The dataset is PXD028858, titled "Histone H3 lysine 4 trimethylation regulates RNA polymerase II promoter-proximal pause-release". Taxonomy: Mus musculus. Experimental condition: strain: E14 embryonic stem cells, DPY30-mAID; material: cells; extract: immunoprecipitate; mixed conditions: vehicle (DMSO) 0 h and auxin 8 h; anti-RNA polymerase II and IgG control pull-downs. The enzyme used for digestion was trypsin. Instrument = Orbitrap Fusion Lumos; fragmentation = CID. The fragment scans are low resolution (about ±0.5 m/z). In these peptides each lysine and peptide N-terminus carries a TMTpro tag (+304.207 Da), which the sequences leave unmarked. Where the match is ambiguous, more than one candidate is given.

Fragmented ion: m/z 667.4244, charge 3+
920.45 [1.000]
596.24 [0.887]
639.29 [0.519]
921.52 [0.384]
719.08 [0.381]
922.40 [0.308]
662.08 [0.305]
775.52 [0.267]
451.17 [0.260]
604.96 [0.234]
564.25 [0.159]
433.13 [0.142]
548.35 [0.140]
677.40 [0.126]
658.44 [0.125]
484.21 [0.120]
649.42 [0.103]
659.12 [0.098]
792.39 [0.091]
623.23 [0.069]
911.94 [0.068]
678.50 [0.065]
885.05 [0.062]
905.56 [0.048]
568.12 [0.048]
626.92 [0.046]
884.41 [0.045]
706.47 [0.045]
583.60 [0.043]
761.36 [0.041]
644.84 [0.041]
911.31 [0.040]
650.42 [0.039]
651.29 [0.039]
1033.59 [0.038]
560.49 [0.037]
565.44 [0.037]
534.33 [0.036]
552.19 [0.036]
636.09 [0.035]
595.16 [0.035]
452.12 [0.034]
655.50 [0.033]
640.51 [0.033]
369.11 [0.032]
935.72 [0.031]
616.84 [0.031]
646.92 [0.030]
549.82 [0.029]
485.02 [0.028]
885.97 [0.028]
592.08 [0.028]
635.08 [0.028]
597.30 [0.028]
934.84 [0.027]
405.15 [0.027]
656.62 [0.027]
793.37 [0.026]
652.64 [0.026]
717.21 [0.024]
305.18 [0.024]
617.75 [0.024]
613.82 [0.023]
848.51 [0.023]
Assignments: 433.13 is y1-18, 451.17 is y1, 452.12 is y1 13C, 484.21 is b3^2+, 548.35 is b5^2+, 564.25 is y2, 565.44 is y2 13C, 596.24 is b6-18^2+ or b6-17^2+, 604.96 is b6^2+, 677.40 is y3, 678.50 is y3 13C, 719.08 is b8^2+, 775.52 is b9^2+, 792.39 is y4, 793.37 is y4 13C, 905.56 is y5, 1033.59 is y7
Candidate: KTEGALDLLK
Certainty: 99%
Modified residues: only the fixed ones
Chemical formula: C72[13C]21H161N15[15N]6O25
Error: +0.7 ppm
Species: Mus musculus
Residues the ladder does not order: K1-E3, G4-A5